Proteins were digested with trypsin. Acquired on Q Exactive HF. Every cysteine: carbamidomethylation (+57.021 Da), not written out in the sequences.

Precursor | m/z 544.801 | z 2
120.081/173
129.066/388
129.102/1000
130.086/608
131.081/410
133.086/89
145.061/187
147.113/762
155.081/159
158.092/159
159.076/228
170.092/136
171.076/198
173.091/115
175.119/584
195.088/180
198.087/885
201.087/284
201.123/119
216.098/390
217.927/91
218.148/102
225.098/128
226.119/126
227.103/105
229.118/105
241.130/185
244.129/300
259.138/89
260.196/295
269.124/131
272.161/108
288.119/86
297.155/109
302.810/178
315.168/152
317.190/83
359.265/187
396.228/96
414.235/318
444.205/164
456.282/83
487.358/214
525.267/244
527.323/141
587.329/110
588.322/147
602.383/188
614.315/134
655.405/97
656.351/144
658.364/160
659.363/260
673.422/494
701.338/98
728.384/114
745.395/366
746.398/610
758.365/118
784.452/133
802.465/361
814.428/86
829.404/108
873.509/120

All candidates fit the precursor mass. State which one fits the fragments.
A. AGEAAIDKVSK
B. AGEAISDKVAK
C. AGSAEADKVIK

C.

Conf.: almost certain, 99%
Ion assignments: 129.066 = b2, 129.102 = y1-H2O, 130.086 = y1-NH3, 147.113 = y1, 198.087 = b3-H2O, 216.098 = b3, 260.196 = y2, 269.124 = b4-H2O, 288.119 = internal SAE, 315.168 = internal ADK, 359.265 = y3, 414.235 = internal ADKV, 444.205 = internal EADK, 456.282 = internal DKVI, 487.358 = y4, 602.383 = y5, 673.422 = y6, 784.452 = y7-H2O, 802.465 = y7, 829.404 = b9, 873.509 = y8